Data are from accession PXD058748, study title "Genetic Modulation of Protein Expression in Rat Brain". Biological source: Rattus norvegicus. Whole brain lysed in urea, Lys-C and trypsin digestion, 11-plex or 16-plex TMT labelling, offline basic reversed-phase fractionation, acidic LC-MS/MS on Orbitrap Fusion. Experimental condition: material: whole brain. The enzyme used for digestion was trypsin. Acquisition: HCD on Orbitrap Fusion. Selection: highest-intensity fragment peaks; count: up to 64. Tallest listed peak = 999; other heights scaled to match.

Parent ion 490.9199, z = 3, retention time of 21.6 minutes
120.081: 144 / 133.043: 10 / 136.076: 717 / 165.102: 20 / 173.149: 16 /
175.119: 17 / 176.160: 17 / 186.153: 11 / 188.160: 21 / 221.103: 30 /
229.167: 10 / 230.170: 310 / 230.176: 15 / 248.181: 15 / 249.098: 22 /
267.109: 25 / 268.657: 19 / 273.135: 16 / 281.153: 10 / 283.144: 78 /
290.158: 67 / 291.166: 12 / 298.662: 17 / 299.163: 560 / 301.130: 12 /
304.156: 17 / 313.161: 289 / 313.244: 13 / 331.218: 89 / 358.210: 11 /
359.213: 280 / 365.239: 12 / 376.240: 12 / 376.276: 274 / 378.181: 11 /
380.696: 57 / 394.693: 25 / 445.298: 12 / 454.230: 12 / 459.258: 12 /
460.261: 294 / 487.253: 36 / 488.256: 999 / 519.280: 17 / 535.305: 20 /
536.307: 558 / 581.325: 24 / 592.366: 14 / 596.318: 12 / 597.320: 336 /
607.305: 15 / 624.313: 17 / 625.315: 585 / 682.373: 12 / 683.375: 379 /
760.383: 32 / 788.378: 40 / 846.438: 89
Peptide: [TMT6plex]-EEHYFC[Carbamidomethyl]K[TMT6plex] - 99%
Modifications: a TMT 6/10/11-plex tag on the N-terminus, carbamidomethylation on C6 and a TMT 6/10/11-plex tag on K7
Formula: C61[13C]8H101N13[15N]2O18S
Calculated monoisotopic mass: 1469.7379 Da
Mass error: -0.0 ppm
Intensity explained: 82%
Bond coverage: 6 of 6
Measured neutral mass: 1469.738 Da
Order taken from the database: none
Interpreted peaks: y1 +K[TMT6plex] (376.28), y2 +C[Carbamidomethyl] (536.31), y2^2+ (268.66), y3 +F (683.38), y4 +Y (846.44), b1 +[TMT6plex]-E (359.21), b2 +E (488.26), b3 +H (625.32), b3^2+ (313.16), b4 +Y (788.38), b4^2+ (394.69), y2-NH3 (519.28), b3-H2O (607.31), b3-H2O^2+ (304.16), a1 (331.22), a2 (460.26), a3 (597.32), a4 (760.38), int EH-H2O (249.10), int EH (267.11), int HY-CO (273.14), int HY (301.13), imm(F) (120.08), imm(C(cam)) (133.04), imm(Y) (136.08), whole tag (230.17)